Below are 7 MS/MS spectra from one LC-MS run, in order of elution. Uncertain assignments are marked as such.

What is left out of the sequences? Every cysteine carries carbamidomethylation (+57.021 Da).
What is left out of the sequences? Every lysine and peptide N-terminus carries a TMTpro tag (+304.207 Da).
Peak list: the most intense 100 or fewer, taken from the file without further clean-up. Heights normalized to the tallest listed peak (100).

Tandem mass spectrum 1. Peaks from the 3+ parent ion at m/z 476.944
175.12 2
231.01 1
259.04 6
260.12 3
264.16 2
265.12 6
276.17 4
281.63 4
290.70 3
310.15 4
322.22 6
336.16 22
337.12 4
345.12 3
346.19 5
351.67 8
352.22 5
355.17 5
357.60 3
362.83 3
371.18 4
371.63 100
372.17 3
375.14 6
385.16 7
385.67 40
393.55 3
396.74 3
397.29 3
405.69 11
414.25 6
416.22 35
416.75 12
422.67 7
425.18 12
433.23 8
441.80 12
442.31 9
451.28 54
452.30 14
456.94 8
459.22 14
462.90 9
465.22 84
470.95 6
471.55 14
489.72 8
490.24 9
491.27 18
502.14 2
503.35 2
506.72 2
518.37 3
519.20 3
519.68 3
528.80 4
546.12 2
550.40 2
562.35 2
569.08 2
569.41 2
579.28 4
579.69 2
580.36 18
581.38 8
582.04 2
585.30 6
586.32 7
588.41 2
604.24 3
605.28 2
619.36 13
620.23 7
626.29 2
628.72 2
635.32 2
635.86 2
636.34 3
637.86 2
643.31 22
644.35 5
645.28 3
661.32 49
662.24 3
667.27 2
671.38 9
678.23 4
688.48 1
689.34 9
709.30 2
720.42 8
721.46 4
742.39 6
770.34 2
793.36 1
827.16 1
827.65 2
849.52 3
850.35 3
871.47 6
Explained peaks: 451.28 = y(1) +K | 580.36 = y(2) +E | 709.30 = y(3) +E | 405.69 = y(4)²⁺ +T | 518.37 = b(2) +NV | 619.36 = b(3) +T | 720.42 = b(4) +T | 849.52 = b(5) +E | 425.18 = b(5)²⁺ | 489.72 = b(6)²⁺ +E | 433.23 = y(1)-H2O | 562.35 = y(2)-H2O | 351.67 = b(4)-H2O²⁺ | 416.22 = b(5)-H2O²⁺ | 452.30 = y(1) isotope | 581.38 = y(2) isotope | 620.23 = b(3) isotope | 721.46 = b(4) isotope
Assignment: NVTTEEK (probable)
Bonds covered: 5 of 6
Source protein: Putative secreted alkaline phosphatase (KY5_0421, A0A291Q135)
Residues whose order the peaks leave open: N1-V2

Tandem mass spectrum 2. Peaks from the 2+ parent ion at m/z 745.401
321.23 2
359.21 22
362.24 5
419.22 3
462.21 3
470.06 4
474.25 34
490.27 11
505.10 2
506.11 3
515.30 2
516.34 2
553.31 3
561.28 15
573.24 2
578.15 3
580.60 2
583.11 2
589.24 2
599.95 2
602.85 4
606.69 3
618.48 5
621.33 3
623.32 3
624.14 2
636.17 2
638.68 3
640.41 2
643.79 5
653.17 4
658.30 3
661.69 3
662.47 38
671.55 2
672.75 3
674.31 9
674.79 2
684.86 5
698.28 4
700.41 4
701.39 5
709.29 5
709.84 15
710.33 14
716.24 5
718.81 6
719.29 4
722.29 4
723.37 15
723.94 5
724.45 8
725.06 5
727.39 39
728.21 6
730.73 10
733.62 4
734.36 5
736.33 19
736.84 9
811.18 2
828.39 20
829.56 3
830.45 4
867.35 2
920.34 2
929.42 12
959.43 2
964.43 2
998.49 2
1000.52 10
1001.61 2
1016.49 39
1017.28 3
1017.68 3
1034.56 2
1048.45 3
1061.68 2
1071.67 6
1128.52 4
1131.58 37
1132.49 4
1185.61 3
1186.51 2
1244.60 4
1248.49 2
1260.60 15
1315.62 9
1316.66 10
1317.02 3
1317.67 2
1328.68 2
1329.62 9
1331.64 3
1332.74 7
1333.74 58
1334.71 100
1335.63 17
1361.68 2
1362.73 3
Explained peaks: 359.21 = y(3) +LAR | 474.25 = y(4) +D | 589.24 = y(5) +D | 828.39 = y(8) +PAA | 929.42 = y(9) +T | 1000.52 = y(10) +A | 1128.52 = y(12) +GA | 362.24 = b(1) +G | 419.22 = b(2) +G | 490.27 = b(3) +A | 561.28 = b(4) +A | 662.47 = b(5) +T | 830.45 = b(7) +PA | 1016.49 = b(9) +AD | 1131.58 = b(10) +D | 1244.60 = b(11) +L | 1315.62 = b(12) +A | 998.49 = b(9)-H2O | 462.21 = a(3) | 736.33 = p-H2O²⁺ | 829.56 = y(8) isotope | 1001.61 = y(10) isotope | 1132.49 = b(10) isotope
Assignment: GGAATPAADDLAR (confident)
Bonds covered: 11 of 12
Source protein: Cytochrome (KY5_7053c, A0A291QK38)
Residues whose order the peaks leave open: P6-A7

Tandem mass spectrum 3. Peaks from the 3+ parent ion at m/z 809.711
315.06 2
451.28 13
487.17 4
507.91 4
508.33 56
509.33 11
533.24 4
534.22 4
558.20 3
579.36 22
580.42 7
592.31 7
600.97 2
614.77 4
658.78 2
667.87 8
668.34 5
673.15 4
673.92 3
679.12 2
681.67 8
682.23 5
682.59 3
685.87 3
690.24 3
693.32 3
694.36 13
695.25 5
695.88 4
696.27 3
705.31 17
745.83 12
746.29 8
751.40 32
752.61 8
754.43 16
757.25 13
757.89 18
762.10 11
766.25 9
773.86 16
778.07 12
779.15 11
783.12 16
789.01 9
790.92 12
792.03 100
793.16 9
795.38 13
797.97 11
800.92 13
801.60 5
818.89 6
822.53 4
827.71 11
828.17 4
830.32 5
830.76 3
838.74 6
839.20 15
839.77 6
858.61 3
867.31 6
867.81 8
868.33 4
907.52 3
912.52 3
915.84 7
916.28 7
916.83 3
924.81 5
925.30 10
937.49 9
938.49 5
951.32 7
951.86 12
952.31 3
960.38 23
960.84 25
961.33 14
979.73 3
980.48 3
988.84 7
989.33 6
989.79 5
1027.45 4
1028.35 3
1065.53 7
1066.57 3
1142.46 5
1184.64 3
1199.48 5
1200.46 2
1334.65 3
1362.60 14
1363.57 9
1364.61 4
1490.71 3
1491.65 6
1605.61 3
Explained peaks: 451.28 = y(1) +K | 508.33 = y(2) +G | 579.36 = y(3) +A | 694.36 = y(4) +D | 751.40 = y(5) +G | 822.53 = y(6) +A | 937.49 = y(7) +D | 1065.53 = y(9) +GA | 533.24 = y(9)²⁺ | 614.77 = y(10)²⁺ +Y | 534.22 = b(2) +DN | 754.43 = b(4) +GY | 912.52 = b(6) +GT | 1027.45 = b(7) +D | 1142.46 = b(8) +D | 1199.48 = b(9) +G | 1362.60 = b(10) +Y | 681.67 = b(10)²⁺ | 1490.71 = b(12) +GA | 745.83 = b(12)²⁺ | 1605.61 = b(13) +D | 839.20 = b(14)²⁺ +A | 867.31 = b(15)²⁺ +G | 925.30 = b(16)²⁺ +D | 960.84 = b(17)²⁺ +A | 988.84 = b(18)²⁺ +G | 951.86 = b(17)-H2O²⁺ or b(17)-NH3²⁺ | 509.33 = y(2) isotope | 580.42 = y(3) isotope | 695.25 = y(4) isotope | 938.49 = y(7) isotope | 1028.35 = b(7) isotope | 1066.57 = y(9) isotope | 1200.46 = b(9) isotope | 1363.57 = b(10) isotope
Assignment: DNGYGTDDGYGADAGDAGK (confident)
Bonds covered: 14 of 18
Source protein: Lipoprotein (KY5_7424, A0A291QLK3)
Residues whose order the peaks leave open: D1-N2, G3-Y4, G5-T6, G11-A12

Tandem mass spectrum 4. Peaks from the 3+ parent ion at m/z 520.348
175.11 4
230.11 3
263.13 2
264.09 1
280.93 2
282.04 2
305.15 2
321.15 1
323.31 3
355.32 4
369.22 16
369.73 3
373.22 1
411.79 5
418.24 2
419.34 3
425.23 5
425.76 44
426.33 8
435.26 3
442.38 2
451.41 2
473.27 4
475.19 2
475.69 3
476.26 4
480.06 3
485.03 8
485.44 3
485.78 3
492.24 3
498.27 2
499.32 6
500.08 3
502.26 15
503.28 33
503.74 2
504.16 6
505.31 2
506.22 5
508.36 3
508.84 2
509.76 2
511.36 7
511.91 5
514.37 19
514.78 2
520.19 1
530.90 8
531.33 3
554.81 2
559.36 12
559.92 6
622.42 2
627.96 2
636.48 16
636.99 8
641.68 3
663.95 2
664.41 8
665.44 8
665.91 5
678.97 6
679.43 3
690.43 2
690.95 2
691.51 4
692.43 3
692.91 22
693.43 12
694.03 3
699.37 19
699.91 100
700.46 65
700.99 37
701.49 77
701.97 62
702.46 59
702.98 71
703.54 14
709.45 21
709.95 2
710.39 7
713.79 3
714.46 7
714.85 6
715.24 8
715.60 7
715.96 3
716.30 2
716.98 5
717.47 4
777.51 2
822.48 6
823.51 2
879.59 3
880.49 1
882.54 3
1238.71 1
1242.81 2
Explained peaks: 175.11 = y(1) +R | 442.38 = y(4) +PGL | 499.32 = y(5) +G | 709.45 = y(7) +PL | 355.32 = y(7)²⁺ | 822.48 = y(8) +L | 411.79 = y(8)²⁺ | 369.22 = b(1)²⁺ +K | 425.76 = b(2)²⁺ +L | 530.90 = b(4)²⁺ +PL | 559.36 = b(5)²⁺ +G | 636.48 = b(7)²⁺ +PG | 692.91 = b(8)²⁺ +L | 514.37 = p-H2O³⁺ | 823.51 = y(8) isotope
Assignment: KLPLGPGLR (probable)
Bonds covered: 6 of 8
Source protein: RND multidrug efflux transporter, Acriflavin resistance protein (KY5_2148c, A0A291Q6M6)
Residues whose order the peaks leave open: P3-L4, P6-G7

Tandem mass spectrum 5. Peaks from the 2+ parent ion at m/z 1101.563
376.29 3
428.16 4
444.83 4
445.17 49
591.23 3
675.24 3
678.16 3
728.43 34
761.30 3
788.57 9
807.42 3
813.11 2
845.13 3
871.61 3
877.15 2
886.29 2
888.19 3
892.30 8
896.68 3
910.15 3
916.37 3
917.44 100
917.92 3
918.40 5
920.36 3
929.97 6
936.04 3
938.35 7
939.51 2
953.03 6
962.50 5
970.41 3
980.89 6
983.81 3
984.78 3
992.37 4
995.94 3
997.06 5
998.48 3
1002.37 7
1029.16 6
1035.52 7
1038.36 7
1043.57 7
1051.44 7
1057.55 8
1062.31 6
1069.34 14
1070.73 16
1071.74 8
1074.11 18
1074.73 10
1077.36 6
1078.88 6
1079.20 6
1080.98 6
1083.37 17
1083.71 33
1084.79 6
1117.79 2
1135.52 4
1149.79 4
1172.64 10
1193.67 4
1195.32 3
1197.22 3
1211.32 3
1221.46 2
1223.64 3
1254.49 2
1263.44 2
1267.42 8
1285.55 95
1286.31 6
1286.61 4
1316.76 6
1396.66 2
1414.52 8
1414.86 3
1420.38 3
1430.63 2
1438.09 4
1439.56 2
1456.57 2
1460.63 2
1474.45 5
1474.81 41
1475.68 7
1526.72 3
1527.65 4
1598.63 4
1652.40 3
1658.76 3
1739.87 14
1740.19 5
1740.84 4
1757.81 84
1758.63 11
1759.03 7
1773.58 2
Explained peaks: 445.17 = y(4) | 728.43 = y(7) +PSV | 886.29 = y(9) +GT | 1285.55 = y(14) | 1414.52 = y(15) +E | 1527.65 = y(16) +L | 1598.63 = y(17) +A | 376.29 = b(1) +A | 675.24 = b(4) +LDA | 788.57 = b(5) +L | 917.44 = b(6) +E | 1172.64 = b(9) +PGT | 1316.76 = b(11) +GS | 1474.81 = b(13) +GT | 1658.76 = b(15) +PS | 1757.81 = b(16) +V | 428.16 = y(4)-NH3 | 1267.42 = y(14)-H2O | 1396.66 = y(15)-H2O | 1739.87 = b(16)-H2O | 1043.57 = a(8) | 1475.68 = b(13) isotope | 1758.63 = b(16) isotope
Assignment: ALDALEPGTGSGTPSVPSQN (confident)
Bonds covered: 10 of 19
Source protein: Putative two-component system response regulator (KY5_5877, A0A291QHH9)
Residues whose order the peaks leave open: L2-D3, P7-T9, G10-S11, G12-T13, P14-S15, P17-N20

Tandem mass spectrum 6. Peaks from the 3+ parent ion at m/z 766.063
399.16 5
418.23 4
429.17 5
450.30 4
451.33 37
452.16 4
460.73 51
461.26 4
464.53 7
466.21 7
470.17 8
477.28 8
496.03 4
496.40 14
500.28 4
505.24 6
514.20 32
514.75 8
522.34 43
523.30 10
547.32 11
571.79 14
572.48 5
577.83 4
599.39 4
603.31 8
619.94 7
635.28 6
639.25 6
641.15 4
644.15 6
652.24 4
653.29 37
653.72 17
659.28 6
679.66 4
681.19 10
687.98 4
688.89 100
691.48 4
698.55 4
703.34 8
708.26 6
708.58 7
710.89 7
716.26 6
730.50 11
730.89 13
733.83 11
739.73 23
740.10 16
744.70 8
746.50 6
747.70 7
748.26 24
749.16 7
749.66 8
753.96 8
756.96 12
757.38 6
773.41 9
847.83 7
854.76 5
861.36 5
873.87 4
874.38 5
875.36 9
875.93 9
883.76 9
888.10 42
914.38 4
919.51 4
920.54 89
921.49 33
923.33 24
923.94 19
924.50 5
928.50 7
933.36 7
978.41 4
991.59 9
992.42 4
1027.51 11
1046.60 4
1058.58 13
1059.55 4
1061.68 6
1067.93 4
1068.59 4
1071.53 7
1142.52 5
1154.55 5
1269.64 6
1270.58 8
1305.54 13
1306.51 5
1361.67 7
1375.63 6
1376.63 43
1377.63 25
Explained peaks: 451.33 = y(1) +K | 522.34 = y(2) +A | 920.54 = y(5) +PDW | 460.73 = y(5)²⁺ | 991.59 = y(6) +A | 496.40 = y(6)²⁺ | 1154.55 = y(7) +Y | 1269.64 = y(8) +D | 635.28 = y(8)²⁺ | 477.28 = b(2) +GD | 703.34 = b(4) +PE | 928.50 = b(7) +GPA | 1027.51 = b(8) +V | 514.20 = b(8)²⁺ | 1142.52 = b(9) +D | 571.79 = b(9)²⁺ | 1305.54 = b(10) +Y | 653.29 = b(10)²⁺ | 1376.63 = b(11) +A | 688.89 = b(11)²⁺ | 888.10 = b(14)²⁺ +PDW | 923.33 = b(15)²⁺ +A | 452.16 = y(1) isotope | 523.30 = y(2) isotope | 921.49 = y(5) isotope | 992.42 = y(6) isotope | 1306.51 = b(10) isotope | 1377.63 = b(11) isotope
Assignment: GDPEGPAVDYAPDWAK (confident)
Bonds covered: 9 of 15
Source protein: Transcriptional regulator, PadR family (KY5_5407c, A0A291QG53)
Residues whose order the peaks leave open: G1-D2, P3-E4, G5-A7, P12-W14

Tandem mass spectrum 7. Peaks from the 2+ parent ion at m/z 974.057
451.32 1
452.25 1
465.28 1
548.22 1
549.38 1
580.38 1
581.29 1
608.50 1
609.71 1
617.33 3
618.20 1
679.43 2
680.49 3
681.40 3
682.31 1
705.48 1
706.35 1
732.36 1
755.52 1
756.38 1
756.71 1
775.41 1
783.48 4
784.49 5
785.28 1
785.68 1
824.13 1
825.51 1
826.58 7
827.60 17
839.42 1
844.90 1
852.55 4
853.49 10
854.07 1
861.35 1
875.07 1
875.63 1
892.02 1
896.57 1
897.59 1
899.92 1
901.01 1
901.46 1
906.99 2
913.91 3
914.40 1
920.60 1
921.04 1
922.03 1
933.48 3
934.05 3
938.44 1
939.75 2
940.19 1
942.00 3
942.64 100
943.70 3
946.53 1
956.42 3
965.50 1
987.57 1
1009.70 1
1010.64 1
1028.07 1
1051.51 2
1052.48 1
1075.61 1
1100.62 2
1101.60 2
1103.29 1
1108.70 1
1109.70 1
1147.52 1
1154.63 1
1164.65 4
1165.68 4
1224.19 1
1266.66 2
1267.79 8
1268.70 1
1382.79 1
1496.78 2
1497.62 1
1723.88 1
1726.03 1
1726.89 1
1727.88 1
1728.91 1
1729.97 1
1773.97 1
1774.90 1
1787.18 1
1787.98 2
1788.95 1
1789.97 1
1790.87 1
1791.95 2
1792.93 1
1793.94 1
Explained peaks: 783.48 = y(6) | 1266.66 = y(11) | 681.40 = b(3) +M(ox)ND | 1051.51 = b(7) | 1164.65 = b(8) +L | 682.31 = b(3) isotope | 1052.48 = b(7) isotope | 1165.68 = b(8) isotope
Assignment: M(ox)NDGTVLLPWLVIR (possible)

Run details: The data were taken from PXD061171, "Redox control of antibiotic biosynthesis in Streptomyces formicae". The sample was taken from Streptomyces formicae. Recorded for this sample: material: whole-cell biomass; medium: SFM agar; time: 5 days growth. Enzyme used for proteolysis: trypsin. The measurements used Orbitrap Eclipse as the mass spectrometer and CID for fragmentation. Expect fragment mass errors of up to 0.5 m/z.